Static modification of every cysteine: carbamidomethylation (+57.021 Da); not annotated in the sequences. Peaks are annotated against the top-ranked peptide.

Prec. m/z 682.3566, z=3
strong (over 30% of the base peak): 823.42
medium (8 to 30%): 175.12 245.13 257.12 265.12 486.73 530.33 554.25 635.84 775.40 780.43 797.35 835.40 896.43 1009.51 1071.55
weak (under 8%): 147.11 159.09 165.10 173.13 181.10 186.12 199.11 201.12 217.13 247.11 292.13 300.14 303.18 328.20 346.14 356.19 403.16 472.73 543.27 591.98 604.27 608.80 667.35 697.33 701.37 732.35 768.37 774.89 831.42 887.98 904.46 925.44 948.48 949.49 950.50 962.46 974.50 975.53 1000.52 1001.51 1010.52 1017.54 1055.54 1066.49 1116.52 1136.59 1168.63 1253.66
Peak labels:
- 175.12: y1
- 530.33: y4
- 591.98: y15+++
- 635.84: y11++
- 701.37: y12++
- 774.89: y13++
- 775.40: b7
- 823.42: y14++
- 1055.54: y9-NH3
- 1253.66: y11-NH3
Candidates:
* N[+0.9840]GVKPFMPTAAERDEILR	90%
PTMs: deamidation on N1; Molecular formula: C89H145N25O28S; Theoretical neutral mass: 2044.0412 Da; Error: +3.3 ppm; Bond coverage: 7 of 17; Measured neutral mass: 2044.048 Da

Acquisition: The material is from Homo sapiens. Recorded for this sample: material: colon mucosa biopsy; clinical group: rheumatoid arthritis, gastrointestinal healthy; method: label-free LC-MS/MS, Q Exactive Plus, positive DDA. Digestion of the proteins employed trypsin. Fragmentation | HCD.